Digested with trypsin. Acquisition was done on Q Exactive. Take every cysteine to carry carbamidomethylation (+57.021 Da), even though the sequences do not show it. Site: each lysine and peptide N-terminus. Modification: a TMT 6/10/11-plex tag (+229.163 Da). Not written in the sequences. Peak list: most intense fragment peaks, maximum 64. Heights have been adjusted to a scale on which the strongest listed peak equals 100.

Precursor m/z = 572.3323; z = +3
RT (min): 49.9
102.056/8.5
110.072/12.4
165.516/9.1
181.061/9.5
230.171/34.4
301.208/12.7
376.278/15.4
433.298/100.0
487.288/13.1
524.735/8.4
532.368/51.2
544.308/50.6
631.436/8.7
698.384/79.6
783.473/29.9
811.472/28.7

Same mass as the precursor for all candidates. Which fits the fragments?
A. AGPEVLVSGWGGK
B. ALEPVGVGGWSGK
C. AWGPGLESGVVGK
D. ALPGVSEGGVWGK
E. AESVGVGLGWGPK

Choose C, AWGPGLESGVVGK. The matched b and y ions number 3 for A, 3 for B, 9 for C, 3 for D and 2 for E.

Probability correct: 0.99
Fragment assignments: Imm-E = 102.056, cleaved tag = 230.171, b1 = 301.208, y1 = 376.278, y2 = 433.298, b2 = 487.288, y3 = 532.368, b3 = 544.308, y4 = 631.436, b5 = 698.384, a6 = 783.473, b6 = 811.472